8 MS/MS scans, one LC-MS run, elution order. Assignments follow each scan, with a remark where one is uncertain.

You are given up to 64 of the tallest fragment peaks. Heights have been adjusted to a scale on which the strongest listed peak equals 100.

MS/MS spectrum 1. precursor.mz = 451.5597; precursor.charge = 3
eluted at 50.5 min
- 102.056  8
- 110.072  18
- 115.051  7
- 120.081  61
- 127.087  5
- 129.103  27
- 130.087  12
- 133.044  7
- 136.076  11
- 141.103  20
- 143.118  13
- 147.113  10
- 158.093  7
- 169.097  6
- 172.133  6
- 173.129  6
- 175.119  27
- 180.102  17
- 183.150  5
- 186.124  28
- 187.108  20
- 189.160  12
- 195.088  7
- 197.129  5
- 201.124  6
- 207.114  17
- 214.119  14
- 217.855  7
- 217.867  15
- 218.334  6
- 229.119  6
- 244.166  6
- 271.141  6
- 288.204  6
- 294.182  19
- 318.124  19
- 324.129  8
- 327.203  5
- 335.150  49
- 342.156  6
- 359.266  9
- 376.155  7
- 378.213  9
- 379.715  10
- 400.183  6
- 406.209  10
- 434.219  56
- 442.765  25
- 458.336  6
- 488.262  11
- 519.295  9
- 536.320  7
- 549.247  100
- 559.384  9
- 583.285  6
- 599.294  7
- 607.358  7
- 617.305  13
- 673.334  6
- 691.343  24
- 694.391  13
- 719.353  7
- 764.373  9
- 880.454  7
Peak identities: 549.25 y4 | 434.22 y3 | 335.15 y2 | 175.12 y1 | 691.34 b5 | 318.12 y2-NH3 | 136.08 immonium Y | 406.21 b2 | 519.30 b3 | 378.21 a2 | 133.04 immonium C(cam) | 719.35 y6 | 158.09 y1-NH3 | 673.33 b5-H2O
First choice: K[GG]YLDGLDVC[Carbamidomethyl]R, 99%
Calculated monoisotopic mass: 1351.6554 Da | Bonds covered: 8 of 9 | Protein: Vitamin K-dependent gamma-carboxylase (GGCX, P38435) | Species: Homo sapiens

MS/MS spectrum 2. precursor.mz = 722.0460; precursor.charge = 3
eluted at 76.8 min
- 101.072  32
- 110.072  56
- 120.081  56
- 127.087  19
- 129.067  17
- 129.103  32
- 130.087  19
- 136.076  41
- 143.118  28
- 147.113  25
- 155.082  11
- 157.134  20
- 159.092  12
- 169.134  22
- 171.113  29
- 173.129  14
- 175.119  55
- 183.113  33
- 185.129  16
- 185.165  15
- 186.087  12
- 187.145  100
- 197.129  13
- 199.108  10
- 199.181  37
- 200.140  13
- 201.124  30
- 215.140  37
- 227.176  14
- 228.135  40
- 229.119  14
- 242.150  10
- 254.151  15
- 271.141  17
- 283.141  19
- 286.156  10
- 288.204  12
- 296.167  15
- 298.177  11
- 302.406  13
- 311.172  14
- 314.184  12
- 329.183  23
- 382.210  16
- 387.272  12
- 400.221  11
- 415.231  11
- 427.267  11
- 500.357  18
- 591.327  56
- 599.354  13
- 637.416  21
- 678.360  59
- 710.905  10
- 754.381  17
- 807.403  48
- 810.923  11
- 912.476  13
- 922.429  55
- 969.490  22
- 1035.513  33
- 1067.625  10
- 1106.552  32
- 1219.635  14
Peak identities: 678.36 y6 | 591.33 y5 | 175.12 y1 | 922.43 y8 | 807.40 y7 | 136.08 immonium Y | 228.14 b3 | 1035.51 y9 | 101.07 a2 | 1106.55 y10 | 329.18 b4 | 129.07 b2 | 382.21 b5-H2O | 296.17 y5²⁺ | 1219.64 y11 | 311.17 b4-H2O | 200.14 a3 | 314.18 y3-NH3 | 400.22 b5 | 427.27 internal K[GG]AL | 415.23 internal TK[GG]A
First choice: GAVTAMTK[GG]ALALDESPYGVR, 90%
Calculated monoisotopic mass: 2163.0994 Da | Bonds covered: 12 of 19 | Protein: L-fucose dehydrogenase (HSD17B14, Q9BPX1) | Species: Homo sapiens

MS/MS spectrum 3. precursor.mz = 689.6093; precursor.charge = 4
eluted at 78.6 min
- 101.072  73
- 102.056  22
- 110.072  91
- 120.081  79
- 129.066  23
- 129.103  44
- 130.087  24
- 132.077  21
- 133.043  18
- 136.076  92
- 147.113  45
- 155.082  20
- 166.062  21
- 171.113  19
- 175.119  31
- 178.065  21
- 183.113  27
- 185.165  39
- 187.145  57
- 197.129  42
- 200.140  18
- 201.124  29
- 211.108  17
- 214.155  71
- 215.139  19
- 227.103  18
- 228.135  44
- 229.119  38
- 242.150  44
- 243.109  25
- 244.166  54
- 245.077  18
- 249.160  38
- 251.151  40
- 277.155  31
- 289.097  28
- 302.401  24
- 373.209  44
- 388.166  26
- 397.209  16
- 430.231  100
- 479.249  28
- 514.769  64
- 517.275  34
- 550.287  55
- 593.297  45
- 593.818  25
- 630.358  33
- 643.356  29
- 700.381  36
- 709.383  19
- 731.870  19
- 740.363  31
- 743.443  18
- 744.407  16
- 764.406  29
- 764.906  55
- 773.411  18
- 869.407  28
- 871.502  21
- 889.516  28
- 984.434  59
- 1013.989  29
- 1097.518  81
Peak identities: 430.23 y4 | 136.08 immonium Y | 110.07 immonium H | 1097.52 y9 | 120.08 immonium F | 101.07 a1 | 214.16 a2 | 984.43 y8 | 764.91 b14-NH3²⁺ | 593.30 y5 | 147.11 y1 | 129.10 y1-H2O | 242.15 b2 | 373.21 y3 | 229.12 internal LD | 700.38 b13-H2O²⁺ | 740.36 y6 | 201.12 internal TV | 764.41 b14-H2O²⁺ | 643.36 b12-H2O²⁺ | 869.41 y7 | 183.11 internal TV-H2O | 593.82 b11-H2O²⁺ | 243.11 internal NQ | 130.09 y1-NH3 | 102.06 immonium E | 155.08 internal PG | 709.38 b13²⁺ | 227.10 internal PE | 773.41 b14²⁺ | 245.08 internal DE | 397.21 b4-NH3
First choice: QIATK[GG]VHPGGTVNQILDEFYGPEK, 90%
Calculated monoisotopic mass: 2754.3977 Da | Bonds covered: 11 of 23 | Protein: Intermembrane lipid transfer protein VPS13B (VPS13B, Q7Z7G8) | Species: Homo sapiens
Further peaks fit a co-eluting peptide: HIHQALQEAAVQLLGVEGR (3+, m/z 690.38): 175.12 y1 | 251.15 b2 | 517.28 y5 | 630.36 y6 | 743.44 y7 | 871.50 y8

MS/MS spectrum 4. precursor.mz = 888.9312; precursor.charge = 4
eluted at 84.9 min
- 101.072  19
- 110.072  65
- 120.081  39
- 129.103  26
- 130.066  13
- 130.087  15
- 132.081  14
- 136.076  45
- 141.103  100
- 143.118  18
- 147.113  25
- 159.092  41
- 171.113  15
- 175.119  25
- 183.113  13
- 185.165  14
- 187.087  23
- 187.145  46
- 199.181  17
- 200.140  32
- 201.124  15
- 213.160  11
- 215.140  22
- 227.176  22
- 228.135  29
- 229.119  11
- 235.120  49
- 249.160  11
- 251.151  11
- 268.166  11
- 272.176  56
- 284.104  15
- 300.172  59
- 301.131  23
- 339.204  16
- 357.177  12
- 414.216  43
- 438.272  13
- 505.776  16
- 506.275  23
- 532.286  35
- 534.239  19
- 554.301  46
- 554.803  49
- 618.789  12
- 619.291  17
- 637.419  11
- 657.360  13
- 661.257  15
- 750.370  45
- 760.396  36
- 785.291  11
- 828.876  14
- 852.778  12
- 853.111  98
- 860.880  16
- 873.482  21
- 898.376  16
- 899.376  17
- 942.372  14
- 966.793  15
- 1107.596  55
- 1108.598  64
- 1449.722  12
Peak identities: 110.07 immonium H | 300.17 b2 | 272.18 a2 | 750.37 y6 | 414.22 b3 | 159.09 immonium W | 120.08 immonium F | 129.10 y1-H2O | 147.11 y1 | 101.07 immonium Q | 860.88 y14²⁺ | 130.09 y1-NH3 | 828.88 y14-CH4SO²⁺ | 357.18 internal NLE
First choice: IWNLEGVQTAHFVLHSPGM[Oxidation]SVC[Carbamidomethyl]WHPEETFK, 60%; else something else, 40%

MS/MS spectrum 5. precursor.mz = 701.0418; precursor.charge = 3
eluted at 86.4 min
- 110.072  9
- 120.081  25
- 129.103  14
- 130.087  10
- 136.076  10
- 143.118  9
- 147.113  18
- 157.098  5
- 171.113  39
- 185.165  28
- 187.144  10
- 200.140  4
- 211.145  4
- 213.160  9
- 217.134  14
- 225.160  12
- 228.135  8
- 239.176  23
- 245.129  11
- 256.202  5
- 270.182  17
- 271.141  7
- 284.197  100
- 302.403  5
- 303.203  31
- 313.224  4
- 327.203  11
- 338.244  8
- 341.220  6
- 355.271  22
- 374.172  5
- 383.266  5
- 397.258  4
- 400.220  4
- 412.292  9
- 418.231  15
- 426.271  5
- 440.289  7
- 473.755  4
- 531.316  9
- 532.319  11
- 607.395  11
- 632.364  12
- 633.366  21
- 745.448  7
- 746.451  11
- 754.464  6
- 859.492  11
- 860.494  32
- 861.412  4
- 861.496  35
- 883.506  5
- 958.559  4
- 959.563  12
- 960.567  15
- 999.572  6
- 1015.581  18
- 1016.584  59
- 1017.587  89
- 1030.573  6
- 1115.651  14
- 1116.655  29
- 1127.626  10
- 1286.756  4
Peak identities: 120.08 immonium F | 147.11 y1 | 129.10 y1-H2O | 217.13 a2 | 607.40 y5 | 245.13 b2 | 130.09 y1-NH3 | 1127.63 y9 | 110.07 immonium H | 1030.57 y8 | 754.46 y6 | 883.51 y7 | 861.41 b7 | 397.26 y3
First choice: FPSGK[GG]TEIPFEFPLHLK, 90%
Calculated monoisotopic mass: 2100.1044 Da | Bonds covered: 9 of 16 | Protein: Vacuolar protein sorting-associated protein 26C (VPS26C, O14972) | Species: Homo sapiens

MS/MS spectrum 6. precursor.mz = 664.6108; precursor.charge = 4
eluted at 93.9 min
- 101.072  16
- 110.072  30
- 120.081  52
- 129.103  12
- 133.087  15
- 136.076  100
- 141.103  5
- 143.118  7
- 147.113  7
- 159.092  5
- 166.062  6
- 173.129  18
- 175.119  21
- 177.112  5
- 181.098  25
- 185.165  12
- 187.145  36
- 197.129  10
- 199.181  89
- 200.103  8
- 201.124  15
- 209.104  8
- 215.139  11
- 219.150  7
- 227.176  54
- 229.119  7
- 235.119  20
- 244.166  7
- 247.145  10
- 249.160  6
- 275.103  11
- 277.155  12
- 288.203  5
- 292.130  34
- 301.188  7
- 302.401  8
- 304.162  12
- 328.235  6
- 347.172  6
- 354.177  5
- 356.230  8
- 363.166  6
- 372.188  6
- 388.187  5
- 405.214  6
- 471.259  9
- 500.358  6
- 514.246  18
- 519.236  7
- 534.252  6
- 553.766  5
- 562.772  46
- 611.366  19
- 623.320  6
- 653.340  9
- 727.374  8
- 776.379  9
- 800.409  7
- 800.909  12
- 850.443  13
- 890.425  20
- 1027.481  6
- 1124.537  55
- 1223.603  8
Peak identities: 136.08 immonium Y | 199.18 a2 | 1124.54 y9 | 227.18 b2 | 120.08 immonium F | 562.77 y9²⁺ | 292.13 internal QY | 110.07 immonium H | 175.12 y1 | 235.12 internal PH | 890.43 y7 | 514.25 y8²⁺ | 101.07 immonium Q | 201.12 internal VE-CO | 277.16 internal YL | 304.16 y2 | 197.13 internal VP | 471.26 internal VEK[GG] | 776.38 y6 | 200.10 internal AQ | 356.23 internal K[GG]I | 1223.60 y10 | 229.12 internal VE | 363.17 internal AQY | 249.16 internal YL-CO | 347.17 internal FAQ | 372.19 internal EK[GG] | 405.21 internal QYL | 328.24 internal K[GG]I-CO | 1027.48 y8 | 534.25 y4 | 354.18 internal EK[GG]-H2O | 553.77 y9-H2O²⁺
First choice: LLVEK[GG]IFAQYLVPHNLETEER, 90%
Calculated monoisotopic mass: 2654.4068 Da | Bonds covered: 9 of 20 | Protein: Sister chromatid cohesion protein PDS5 homolog A (PDS5A, Q29RF7) | Species: Homo sapiens

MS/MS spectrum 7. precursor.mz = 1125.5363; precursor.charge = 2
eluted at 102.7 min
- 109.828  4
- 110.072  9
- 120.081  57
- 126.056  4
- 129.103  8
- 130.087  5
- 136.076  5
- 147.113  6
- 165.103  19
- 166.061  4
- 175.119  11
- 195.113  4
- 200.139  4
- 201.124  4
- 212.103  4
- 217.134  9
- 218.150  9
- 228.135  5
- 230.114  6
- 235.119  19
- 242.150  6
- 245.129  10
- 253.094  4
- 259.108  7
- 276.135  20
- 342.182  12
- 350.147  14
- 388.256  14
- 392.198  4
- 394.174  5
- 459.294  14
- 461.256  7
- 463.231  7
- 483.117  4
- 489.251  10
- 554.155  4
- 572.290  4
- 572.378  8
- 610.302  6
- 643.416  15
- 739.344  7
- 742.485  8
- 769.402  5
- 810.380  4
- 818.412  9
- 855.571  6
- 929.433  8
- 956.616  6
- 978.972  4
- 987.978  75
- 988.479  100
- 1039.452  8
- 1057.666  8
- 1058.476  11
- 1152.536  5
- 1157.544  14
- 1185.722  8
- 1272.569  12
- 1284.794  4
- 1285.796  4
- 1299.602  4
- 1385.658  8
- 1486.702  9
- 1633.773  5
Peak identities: 988.48 y17²⁺ isotope | 987.98 y17²⁺ | 120.08 immonium F | 276.14 b2 | 1157.54 y10 | 342.18 internal PPF | 1272.57 y11 | 175.12 y1 | 1058.48 y9 | 489.25 internal PPFF | 1486.70 y13 | 929.43 y8 | 1385.66 y12 | 259.11 b2-NH3 | 136.08 immonium Y | 769.40 y7 | 1633.77 y14 | 392.20 internal PFF | 978.97 y17-H2O²⁺
First choice: FQPPFFTLDVEC[Carbamidomethyl]GGGFYIR, 99%
Calculated monoisotopic mass: 2249.0616 Da | Bonds covered: 10 of 18 | Protein: Pseudouridylate synthase TRUB1 (TRUB1, Q8WWH5) | Species: Homo sapiens

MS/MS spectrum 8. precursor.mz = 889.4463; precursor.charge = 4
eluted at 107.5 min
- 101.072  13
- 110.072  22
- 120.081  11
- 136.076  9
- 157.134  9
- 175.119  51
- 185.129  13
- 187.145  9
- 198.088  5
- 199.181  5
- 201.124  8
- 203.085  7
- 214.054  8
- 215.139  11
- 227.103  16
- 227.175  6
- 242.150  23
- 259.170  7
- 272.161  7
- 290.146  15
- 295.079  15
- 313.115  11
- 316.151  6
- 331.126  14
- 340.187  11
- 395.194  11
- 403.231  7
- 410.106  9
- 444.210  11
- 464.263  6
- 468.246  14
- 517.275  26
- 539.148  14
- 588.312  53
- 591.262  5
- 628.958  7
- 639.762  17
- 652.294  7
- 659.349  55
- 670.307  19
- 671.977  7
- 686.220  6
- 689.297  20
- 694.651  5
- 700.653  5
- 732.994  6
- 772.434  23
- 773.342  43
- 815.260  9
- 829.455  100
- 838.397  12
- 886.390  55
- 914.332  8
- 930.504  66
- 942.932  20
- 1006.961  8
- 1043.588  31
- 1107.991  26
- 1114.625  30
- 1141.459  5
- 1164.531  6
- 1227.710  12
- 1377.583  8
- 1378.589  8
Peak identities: 829.46 y8 | 930.50 y9 | 659.35 y6 | 886.39 b15²⁺ | 588.31 y5 | 175.12 y1 | 773.34 b13²⁺ | 1043.59 y10 | 1114.63 y11 | 1107.99 b19²⁺ | 517.28 y4 | 772.43 y7 | 242.15 internal LQ | 110.07 immonium H | 689.30 b11²⁺ | 942.93 b16²⁺ | 670.31 internal PELQSD | 639.76 b10²⁺ | 227.10 internal PE | 295.08 b2 | 290.15 y2 | 468.25 internal PELQ | 331.13 internal QSD | 539.15 b4 | 185.13 internal IA | 101.07 immonium Q | 1227.71 y12 | 313.12 internal QSD-H2O | 444.21 internal LQSD | 395.19 internal PAPE | 340.19 internal PEL | 215.14 internal IT | 120.08 immonium F | 187.15 internal IT-CO | 157.13 internal IA-CO | 410.11 b3 | 815.26 b6 | 914.33 b7 | 1378.59 b11 isotope | 1006.96 b17²⁺ | 1377.58 b11 | 403.23 y3 | 272.16 internal ITG | 1164.53 b20²⁺ | 686.22 b5 | 227.18 internal II | 316.15 internal SDI | 464.26 internal VNIH | 1141.46 b9 | 199.18 internal II-CO
First choice: M[Oxidation]M[Oxidation]DEFEVNIHVPAPELQSDIIAITGLAANLDR, 99%
Calculated monoisotopic mass: 3553.7433 Da | Bonds covered: 26 of 31 | Protein: Vigilin (HDLBP, Q00341) | Species: Homo sapiens

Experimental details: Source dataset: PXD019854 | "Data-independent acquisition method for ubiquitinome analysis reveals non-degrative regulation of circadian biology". The sample comes from Homo sapiens. Sample conditions: strain: U2OS; material: cells; treatment: MG132 (proteasome inhibitor); dose: 10 µM; time: 4 h; medium: DMEM with 10% fetal bovine serum; extract: diGly (K-ε-GG) antibody enrichment; fraction: pool P2. The proteins had been digested by trypsin. The instrument was Q Exactive, and the fragmentation method was HCD.